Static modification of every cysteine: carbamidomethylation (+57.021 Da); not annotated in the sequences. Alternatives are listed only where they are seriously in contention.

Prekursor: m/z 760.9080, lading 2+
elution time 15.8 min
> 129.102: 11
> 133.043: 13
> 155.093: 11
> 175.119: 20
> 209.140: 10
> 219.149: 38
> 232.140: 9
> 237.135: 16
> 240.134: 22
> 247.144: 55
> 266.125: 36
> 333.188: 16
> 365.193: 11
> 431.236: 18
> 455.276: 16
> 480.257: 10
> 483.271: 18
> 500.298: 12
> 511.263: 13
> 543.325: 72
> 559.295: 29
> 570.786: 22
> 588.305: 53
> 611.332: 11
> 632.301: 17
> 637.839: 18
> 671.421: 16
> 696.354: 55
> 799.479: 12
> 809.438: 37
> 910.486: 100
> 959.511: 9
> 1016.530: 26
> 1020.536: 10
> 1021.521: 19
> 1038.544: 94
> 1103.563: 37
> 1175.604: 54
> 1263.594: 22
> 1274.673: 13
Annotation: y1 +R 175.119 | y4 +ANA 431.236 | y5 +Q 559.295 | y6 +H 696.354 | y7 +L 809.438 | y8 +T 910.486 | y9 +Q 1038.544 | y10 +H 1175.604 | y10 2+ 588.305 | y11 +V 1274.673 | y11 2+ 637.839 | b2 +VF 247.144 | b4 +VH 483.271 | b5 +Q 611.332 | y9-H2O 1020.536 | y9-NH3 1021.521 | y9-NH3 2+ 511.263 | a2 219.149 | a4 455.276 | internal-VH-CO 209.140 | internal-VH 237.135 | internal-HQ 266.125 | internal-VHQ 365.193 | internal-HQTL 480.257
Top candidate: VFVHQTLHQANAR [0.99]
Share of listed intensity explained: 70% | From protein: Cytoplasmic dynein 1 heavy chain 1 (DYNC1H1, Q14204) | Taxon: Homo sapiens | Observed mass: 1519.801 Da

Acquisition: The sample was sourced from Homo sapiens. Sample conditions: clinical group: histologically normal; time: adult; material: natural killer cells; extract: basic reversed-phase peptide fractionation; method: basic reversed-phase fractionation, LTQ Orbitrap Elite; fraction: 20. The technique used to fragment the peptides was HCD.